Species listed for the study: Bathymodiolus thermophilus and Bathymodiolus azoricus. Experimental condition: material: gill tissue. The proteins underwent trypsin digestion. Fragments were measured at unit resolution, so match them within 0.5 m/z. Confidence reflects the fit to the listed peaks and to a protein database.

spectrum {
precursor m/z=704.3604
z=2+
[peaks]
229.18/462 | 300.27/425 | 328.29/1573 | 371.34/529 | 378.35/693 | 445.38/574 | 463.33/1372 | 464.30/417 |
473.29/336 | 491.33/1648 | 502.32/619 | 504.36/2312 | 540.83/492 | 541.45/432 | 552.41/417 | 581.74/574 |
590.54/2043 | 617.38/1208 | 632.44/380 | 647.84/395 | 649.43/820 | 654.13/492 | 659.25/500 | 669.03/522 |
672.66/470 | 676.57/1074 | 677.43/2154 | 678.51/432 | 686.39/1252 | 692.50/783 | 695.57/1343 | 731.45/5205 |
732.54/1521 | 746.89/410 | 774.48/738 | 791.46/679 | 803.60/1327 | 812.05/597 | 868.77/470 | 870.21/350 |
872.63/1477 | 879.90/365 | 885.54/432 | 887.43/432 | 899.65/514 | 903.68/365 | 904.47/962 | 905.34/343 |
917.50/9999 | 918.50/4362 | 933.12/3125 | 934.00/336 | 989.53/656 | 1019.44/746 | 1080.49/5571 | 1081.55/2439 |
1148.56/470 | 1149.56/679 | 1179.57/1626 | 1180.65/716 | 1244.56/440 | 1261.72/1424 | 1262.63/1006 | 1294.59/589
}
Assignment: LDVYWNLDEIK
Reliability: 0.99
Calculated monoisotopic mass: 1406.7082 Da | Bonds covered: 10 of 10 | Measured neutral mass: 1406.706 Da | Residues whose order the peaks leave open: none
Fragment ions:
504.36,y4
617.38,y5
731.45,y6
917.50,y7
1080.49,y8
540.83,y8++
1179.57,y9
590.54,y9++
1294.59,y10
647.84,y10++
229.18,b2
328.29,b3
491.33,b4
677.43,b5
791.46,b6
904.47,b7
1019.44,b8
1148.56,b9
1261.72,b10
371.34,y3-H2O
899.65,y7-H2O
473.29,b4-H2O
774.48,b6-NH3
887.43,b7-NH3
1244.56,b10-NH3
300.27,a3
463.33,a4
649.43,a5
695.57,precursor-H2O++
678.51,b5 isotope
732.54,y6 isotope
905.34,b7 isotope
918.50,y7 isotope
1081.55,y8 isotope
1180.65,y9 isotope
1262.63,b10 isotope